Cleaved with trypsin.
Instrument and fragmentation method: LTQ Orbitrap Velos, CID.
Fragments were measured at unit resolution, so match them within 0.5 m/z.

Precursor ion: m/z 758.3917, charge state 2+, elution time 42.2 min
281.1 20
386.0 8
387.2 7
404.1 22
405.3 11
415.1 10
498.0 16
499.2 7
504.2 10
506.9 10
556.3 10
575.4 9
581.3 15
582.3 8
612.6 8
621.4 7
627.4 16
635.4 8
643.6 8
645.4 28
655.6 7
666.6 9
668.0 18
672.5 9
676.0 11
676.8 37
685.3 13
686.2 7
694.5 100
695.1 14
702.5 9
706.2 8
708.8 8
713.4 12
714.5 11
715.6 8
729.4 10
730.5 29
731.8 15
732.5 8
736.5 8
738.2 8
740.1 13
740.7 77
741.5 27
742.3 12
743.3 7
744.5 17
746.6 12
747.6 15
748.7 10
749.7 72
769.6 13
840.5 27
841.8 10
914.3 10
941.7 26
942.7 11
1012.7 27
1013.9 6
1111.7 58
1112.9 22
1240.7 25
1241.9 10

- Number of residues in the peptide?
  14 residues.

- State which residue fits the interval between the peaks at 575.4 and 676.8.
  The gap comes to 101.4. The residue that fits is threonine (T), residue mass 101.0.

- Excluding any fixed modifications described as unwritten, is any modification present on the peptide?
  No, none.

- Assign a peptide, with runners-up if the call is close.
    VEALREAATAVEQE (99%)

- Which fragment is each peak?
  504.2,y4
575.4,y5
676.8,y6
747.6,y7
769.6,b7
840.5,b8
941.7,b9
1012.7,b10
1111.7,b11
1240.7,b12
729.4,y7-H2O
730.5,y7-NH3
749.7,precursor-H2O^2
942.7,b9 isotope
1013.9,b10 isotope
1112.9,b11 isotope
1241.9,b12 isotope

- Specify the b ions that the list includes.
  b7, b8, b9, b10, b11 and b12.

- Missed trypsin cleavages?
  Yes: after R5 (1 in all).